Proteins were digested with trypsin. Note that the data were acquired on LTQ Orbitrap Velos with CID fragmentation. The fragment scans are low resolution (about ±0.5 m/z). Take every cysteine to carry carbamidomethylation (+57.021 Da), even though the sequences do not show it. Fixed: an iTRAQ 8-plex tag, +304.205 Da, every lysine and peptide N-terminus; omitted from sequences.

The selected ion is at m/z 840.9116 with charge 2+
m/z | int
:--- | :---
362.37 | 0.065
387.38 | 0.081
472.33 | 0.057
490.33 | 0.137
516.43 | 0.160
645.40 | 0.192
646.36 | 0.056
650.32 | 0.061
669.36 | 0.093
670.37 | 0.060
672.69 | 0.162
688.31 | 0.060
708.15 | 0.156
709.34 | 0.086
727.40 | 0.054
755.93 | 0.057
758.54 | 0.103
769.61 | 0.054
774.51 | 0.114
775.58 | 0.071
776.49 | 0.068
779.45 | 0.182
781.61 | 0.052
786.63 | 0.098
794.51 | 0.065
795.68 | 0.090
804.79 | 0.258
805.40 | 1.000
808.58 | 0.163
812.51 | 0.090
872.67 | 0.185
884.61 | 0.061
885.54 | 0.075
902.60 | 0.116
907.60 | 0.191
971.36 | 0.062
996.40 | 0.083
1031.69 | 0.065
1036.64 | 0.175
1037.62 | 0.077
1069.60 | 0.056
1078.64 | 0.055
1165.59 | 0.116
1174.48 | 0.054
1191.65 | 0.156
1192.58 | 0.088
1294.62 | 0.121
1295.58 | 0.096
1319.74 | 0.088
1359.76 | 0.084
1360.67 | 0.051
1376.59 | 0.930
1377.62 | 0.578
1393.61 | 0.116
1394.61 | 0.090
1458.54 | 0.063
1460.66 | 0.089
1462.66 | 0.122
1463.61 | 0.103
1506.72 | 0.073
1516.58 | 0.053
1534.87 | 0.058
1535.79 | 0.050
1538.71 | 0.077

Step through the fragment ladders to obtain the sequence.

The precursor appears at m/z 840.9116 with charge 2+; its neutral mass is 1679.809 Da.

The y ladder begins at 19.018 (water plus a proton) and is read from the C-terminus:
y(n) 387.38: +368.36 = a gap of unknown composition
y(n) 516.43: +129.05 = E
y(n) 645.40: +128.97 = E
y(n) 774.51: +129.11 = E
y(n) 902.60: +128.09 = Q
y(n) 1031.69: +129.09 = E
y(n) 1191.65: +159.96 = C(+57.02)
y(n) 1319.74: +128.09 = Q
What is left from the last y ion to MH+: 361.08 = G with the terminal +304.21

b series | from N-terminus | start H+ (1.007):
b1 362.37: +361.36 = G with the terminal +304.21
b2 490.33: +127.96 = Q
b3 650.32: +159.99 = C(+57.02)
b4 779.45: +129.13 = E
b5 907.60: +128.15 = Q
b6 1036.64: +129.04 = E
b7 1165.59: +128.95 = E
b8 1294.62: +129.03 = E
b9 1393.61: +98.99 = V
b10 1506.72: +113.11 = L/I
Subtracting water and the last b ion from MH+: 156.09 = R

The match is the peptide GQCEQEEEVLR. Its calculated mass is 1679.809 Da. Telling L from I takes more than these masses.

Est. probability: 0.99
Marked peaks:
- b1, 362.37
- y3, 387.38
- b2-H2O, 472.33
- b2, 490.33
- y4, 516.43
- y5, 645.40
- y5 iso1, 646.36
- b3, 650.32
- y6, 774.51
- y6 iso1, 775.58
- b4, 779.45
- y7-H2O, 884.61
- y7-NH3, 885.54
- y7, 902.60
- b5, 907.60
- y8, 1031.69
- b6, 1036.64
- b6 iso1, 1037.62
- b7, 1165.59
- y9, 1191.65
- y9 iso1, 1192.58
- b8, 1294.62
- b8 iso1, 1295.58
- y10, 1319.74
- b9-NH3, 1376.59
- b9-NH3 iso1, 1377.62
- b9, 1393.61
- b9 iso1, 1394.61
- b10, 1506.72